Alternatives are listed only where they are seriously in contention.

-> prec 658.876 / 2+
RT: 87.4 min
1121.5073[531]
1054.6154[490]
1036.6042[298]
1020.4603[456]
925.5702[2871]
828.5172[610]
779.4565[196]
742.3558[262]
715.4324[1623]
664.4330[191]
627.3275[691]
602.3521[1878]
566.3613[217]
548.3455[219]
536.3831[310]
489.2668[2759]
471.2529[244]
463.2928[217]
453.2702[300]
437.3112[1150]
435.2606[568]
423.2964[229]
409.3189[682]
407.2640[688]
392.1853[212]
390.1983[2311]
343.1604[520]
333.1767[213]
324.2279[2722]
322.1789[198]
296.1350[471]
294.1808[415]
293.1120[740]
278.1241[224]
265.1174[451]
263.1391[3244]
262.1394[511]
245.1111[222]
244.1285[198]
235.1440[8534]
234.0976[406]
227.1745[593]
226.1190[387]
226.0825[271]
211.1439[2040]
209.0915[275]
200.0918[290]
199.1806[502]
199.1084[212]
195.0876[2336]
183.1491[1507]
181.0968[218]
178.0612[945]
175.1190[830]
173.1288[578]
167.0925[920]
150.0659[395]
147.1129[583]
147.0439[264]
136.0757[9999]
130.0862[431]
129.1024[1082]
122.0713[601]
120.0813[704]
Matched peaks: y1-H2O = 129.1024, y1-NH3 = 130.0862, Y immonium = 136.0757, y1 = 147.1129, PL-CO internal = 183.1491, LL-CO internal = 199.1806, PL internal = 211.1439, LL internal = 227.1745, a2 = 235.1440, y2-H2O = 244.1285, y2-NH3 = 245.1111, y2 = 262.1394, b2 = 263.1391, YE-CO internal = 265.1174, YE internal = 293.1120, PLL internal = 324.2279, y3 = 333.1767, VGAD internal = 343.1604, y4 = 390.1983, b3 = 392.1853, PLLI internal = 437.3112, EPLL internal = 453.2702, y9++ = 463.2928, y5-H2O = 471.2529, y5 = 489.2668, PLLIV internal = 536.3831, y6 = 602.3521, y7 = 715.4324, y8 = 828.5172, y9 = 925.5702, y10-H2O = 1036.6042, y10 = 1054.6154
Best match: VYEPLLIVGADK, confident
Taxon: Aspergillus fumigatus; Precursor neutral mass: 1315.737 Da

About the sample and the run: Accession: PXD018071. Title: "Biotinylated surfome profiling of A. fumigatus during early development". organism=Aspergillus fumigatus CEA10. The sample: strain: CEA10; extract: SDS buffer extract. For digestion, trypsin was used. The experiment used Q Exactive HF as its mass spectrometer.